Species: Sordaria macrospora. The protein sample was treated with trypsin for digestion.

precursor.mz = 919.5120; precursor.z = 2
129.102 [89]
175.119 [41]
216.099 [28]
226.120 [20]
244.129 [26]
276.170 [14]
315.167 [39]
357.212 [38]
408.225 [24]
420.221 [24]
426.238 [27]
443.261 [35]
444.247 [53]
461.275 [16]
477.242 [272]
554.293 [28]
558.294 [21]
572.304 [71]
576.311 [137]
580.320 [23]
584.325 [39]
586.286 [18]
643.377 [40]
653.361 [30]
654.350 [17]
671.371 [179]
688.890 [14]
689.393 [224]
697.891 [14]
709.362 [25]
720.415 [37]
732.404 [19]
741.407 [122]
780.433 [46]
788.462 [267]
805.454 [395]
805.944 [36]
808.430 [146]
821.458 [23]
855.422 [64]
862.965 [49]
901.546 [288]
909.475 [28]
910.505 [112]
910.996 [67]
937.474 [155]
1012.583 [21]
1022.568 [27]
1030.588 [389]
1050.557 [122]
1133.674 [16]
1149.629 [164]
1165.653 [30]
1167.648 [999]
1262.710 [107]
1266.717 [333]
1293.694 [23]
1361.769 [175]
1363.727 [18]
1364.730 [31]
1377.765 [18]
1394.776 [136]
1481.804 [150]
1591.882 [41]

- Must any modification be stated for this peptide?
  No reportable modification.

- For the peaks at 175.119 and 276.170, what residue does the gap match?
  Between the peaks lies a gap of 101.051, matching threonine (T), for which the residue mass is 101.048.

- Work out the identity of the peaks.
  175.119 is y1 +R; 276.170 is y2 +T; 420.221 is y4 +GS; 477.242 is y5 +G; 576.311 is y6 +V; 689.393 is y7 +L; 788.462 is y8 +V; 901.546 is y9 +I; 1030.588 is y10 +E; 1167.648 is y11 +H; 584.325 is y11(2+); 1266.717 is y12 +V; 1394.776 is y13 +Q; 697.891 is y13(2+); 1481.804 is y14 +S; 741.407 is y14(2+); 805.454 is y15(2+) +K; 862.965 is y16(2+) +D; 357.212 is b3 +IDK; 444.247 is b4 +S; 572.304 is b5 +Q; 671.371 is b6 +V; 808.430 is b7 +H; 937.474 is b8 +E; 1050.557 is b9 +I; 1149.629 is b10 +V; 1262.710 is b11 +L; 1361.769 is b12 +V; 558.294 is y6-H2O; 1012.583 is y10-H2O; 688.890 is y13-H2O(2+); 732.404 is y14-H2O(2+); 1591.882 is y15-H2O; 426.238 is b4-H2O; 554.293 is b5-H2O; 653.361 is b6-H2O; 654.350 is b6-NH3; 643.377 is a6; 780.433 is a7; 909.475 is a8; 1022.568 is a9; 910.505 is precursor-H2O(2+); 910.996 is precursor-NH3(2+); 216.099 is internal-SQ; 244.129 is internal-DK; 315.167 is internal-SQV; 443.261 is internal-KSQV

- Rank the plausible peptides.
  IDKSQVHEIVLVGGSTR
How sure: 99%